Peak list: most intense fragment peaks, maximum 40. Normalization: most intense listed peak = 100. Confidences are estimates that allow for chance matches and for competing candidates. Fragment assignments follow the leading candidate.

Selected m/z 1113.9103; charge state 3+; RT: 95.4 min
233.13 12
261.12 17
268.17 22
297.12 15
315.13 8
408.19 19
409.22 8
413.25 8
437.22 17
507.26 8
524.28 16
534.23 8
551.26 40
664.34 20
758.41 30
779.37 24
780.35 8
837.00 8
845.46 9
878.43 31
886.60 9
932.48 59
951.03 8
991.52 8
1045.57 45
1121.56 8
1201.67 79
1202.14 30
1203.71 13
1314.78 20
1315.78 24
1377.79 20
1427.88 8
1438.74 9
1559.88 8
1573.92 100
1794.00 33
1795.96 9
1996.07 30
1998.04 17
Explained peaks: 1573.92 (y_13), 1794.00 (y_15), 1996.07 (y_17), 268.17 (internal-PVA), 1377.79 (y_11), 524.28 (internal-PVAAGQ), 297.12 (b_3-H2O), 886.60 (y_7), 315.13 (b_3), 507.26 (internal-PYFV)
Proposed peptide: EGQPVAAGQPYFVSDGYPVNTFEFLRPLLK - 0.60

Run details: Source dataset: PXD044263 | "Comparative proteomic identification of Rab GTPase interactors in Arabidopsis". The sample was taken from Arabidopsis thaliana. The sample: strain: Col-0; material: roots; treatment: naphthyl acetic acid; dose: 5 µM; time: 3 days after treatment (17 days growth); medium: 0.3x Murashige and Skoog, 1% sucrose, liquid; extract: anti-GFP co-immunoprecipitation of crosslinked microsomes. Cleavage enzyme: trypsin. Instrument used: Q Exactive.